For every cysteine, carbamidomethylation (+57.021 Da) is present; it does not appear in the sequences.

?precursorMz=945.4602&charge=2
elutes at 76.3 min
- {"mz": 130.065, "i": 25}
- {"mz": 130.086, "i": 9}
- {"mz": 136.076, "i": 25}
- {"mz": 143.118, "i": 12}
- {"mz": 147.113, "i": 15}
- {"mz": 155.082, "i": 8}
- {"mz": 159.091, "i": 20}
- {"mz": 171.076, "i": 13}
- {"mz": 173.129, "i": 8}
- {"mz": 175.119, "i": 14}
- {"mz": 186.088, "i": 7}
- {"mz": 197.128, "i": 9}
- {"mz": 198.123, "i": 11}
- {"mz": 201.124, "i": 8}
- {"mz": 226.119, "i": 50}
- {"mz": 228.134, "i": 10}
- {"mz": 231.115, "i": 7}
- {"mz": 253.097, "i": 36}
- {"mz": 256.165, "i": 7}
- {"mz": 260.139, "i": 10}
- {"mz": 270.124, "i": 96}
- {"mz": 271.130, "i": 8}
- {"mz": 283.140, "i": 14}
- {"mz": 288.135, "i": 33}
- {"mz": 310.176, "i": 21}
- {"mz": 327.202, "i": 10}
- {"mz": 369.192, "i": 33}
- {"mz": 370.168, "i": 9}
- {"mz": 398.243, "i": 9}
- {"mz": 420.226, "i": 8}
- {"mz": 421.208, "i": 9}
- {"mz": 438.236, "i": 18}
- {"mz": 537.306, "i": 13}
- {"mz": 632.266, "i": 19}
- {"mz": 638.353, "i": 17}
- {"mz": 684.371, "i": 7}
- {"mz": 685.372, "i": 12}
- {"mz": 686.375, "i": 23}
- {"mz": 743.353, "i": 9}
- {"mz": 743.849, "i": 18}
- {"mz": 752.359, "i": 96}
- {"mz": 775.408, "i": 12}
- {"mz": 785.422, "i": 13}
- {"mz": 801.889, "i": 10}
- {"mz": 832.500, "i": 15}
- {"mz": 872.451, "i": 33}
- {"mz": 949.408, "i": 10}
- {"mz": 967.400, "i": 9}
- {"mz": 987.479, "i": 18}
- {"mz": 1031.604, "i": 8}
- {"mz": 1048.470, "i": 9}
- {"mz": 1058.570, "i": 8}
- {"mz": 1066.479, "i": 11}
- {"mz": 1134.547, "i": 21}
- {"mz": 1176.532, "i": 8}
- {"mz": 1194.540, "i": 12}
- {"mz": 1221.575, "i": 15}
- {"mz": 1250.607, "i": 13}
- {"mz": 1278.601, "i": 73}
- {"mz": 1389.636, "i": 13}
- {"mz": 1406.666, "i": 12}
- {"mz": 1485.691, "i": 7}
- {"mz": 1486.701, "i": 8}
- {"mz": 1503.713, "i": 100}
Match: WTVPQGSFDSFTVQYK (0.99)
Mods: none
Formula: C89H124N20O26
Bonds covered: 14 of 15
Observed mass: 1888.906 Da
Fragment matches:
- {"mz": 130.065, "i": 25} <none>
- {"mz": 130.086, "i": 9} <y1-17>
- {"mz": 136.076, "i": 25} <immonium Y>
- {"mz": 143.118, "i": 12} <none>
- {"mz": 147.113, "i": 15} <y1>
- {"mz": 155.082, "i": 8} <none>
- {"mz": 159.091, "i": 20} <immonium W>
- {"mz": 171.076, "i": 13} <none>
- {"mz": 173.129, "i": 8} <internal TV-28>
- {"mz": 175.119, "i": 14} <none>
- {"mz": 186.088, "i": 7} <internal QG>
- {"mz": 197.128, "i": 9} <internal VP>
- {"mz": 198.123, "i": 11} <internal PQ-28>
- {"mz": 201.124, "i": 8} <internal TV>
- {"mz": 226.119, "i": 50} <internal PQ>
- {"mz": 228.134, "i": 10} <internal VQ>
- {"mz": 231.115, "i": 7} <none>
- {"mz": 253.097, "i": 36} <none>
- {"mz": 256.165, "i": 7} <none>
- {"mz": 260.139, "i": 10} <a2>
- {"mz": 270.124, "i": 96} <b2-18>
- {"mz": 271.130, "i": 8} <none>
- {"mz": 283.140, "i": 14} <internal PQG>
- {"mz": 288.135, "i": 33} <b2>
- {"mz": 310.176, "i": 21} <y2>
- {"mz": 327.202, "i": 10} <none>
- {"mz": 369.192, "i": 33} <b3-18>
- {"mz": 370.168, "i": 9} <none>
- {"mz": 398.243, "i": 9} <none>
- {"mz": 420.226, "i": 8} <y3-18>
- {"mz": 421.208, "i": 9} <y3-17>
- {"mz": 438.236, "i": 18} <y3>
- {"mz": 537.306, "i": 13} <y4>
- {"mz": 632.266, "i": 19} <internal PQGSFD>
- {"mz": 638.353, "i": 17} <y5>
- {"mz": 684.371, "i": 7} <none>
- {"mz": 685.372, "i": 12} <none>
- {"mz": 686.375, "i": 23} <none>
- {"mz": 743.353, "i": 9} <y13-18^2>
- {"mz": 743.849, "i": 18} <y13-17^2>
- {"mz": 752.359, "i": 96} <y13^2>
- {"mz": 775.408, "i": 12} <none>
- {"mz": 785.422, "i": 13} <y6>
- {"mz": 801.889, "i": 10} <y14^2>
- {"mz": 832.500, "i": 15} <none>
- {"mz": 872.451, "i": 33} <y7>
- {"mz": 949.408, "i": 10} <none>
- {"mz": 967.400, "i": 9} <none>
- {"mz": 987.479, "i": 18} <y8>
- {"mz": 1031.604, "i": 8} <none>
- {"mz": 1048.470, "i": 9} <none>
- {"mz": 1058.570, "i": 8} <none>
- {"mz": 1066.479, "i": 11} <none>
- {"mz": 1134.547, "i": 21} <y9>
- {"mz": 1176.532, "i": 8} <none>
- {"mz": 1194.540, "i": 12} <none>
- {"mz": 1221.575, "i": 15} <y10>
- {"mz": 1250.607, "i": 13} <none>
- {"mz": 1278.601, "i": 73} <y11>
- {"mz": 1389.636, "i": 13} <y12-17>
- {"mz": 1406.666, "i": 12} <y12>
- {"mz": 1485.691, "i": 7} <y13-18>
- {"mz": 1486.701, "i": 8} <y13-18 isotope>
- {"mz": 1503.713, "i": 100} <y13>

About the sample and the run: Taxon: Homo sapiens. Experimental condition: material: lung tissue; clinical group: adjacent non-malignant lung tissue; method: nanoLC-MS/MS, Q Exactive Plus, data-dependent, label-free. Precursors were fragmented using HCD.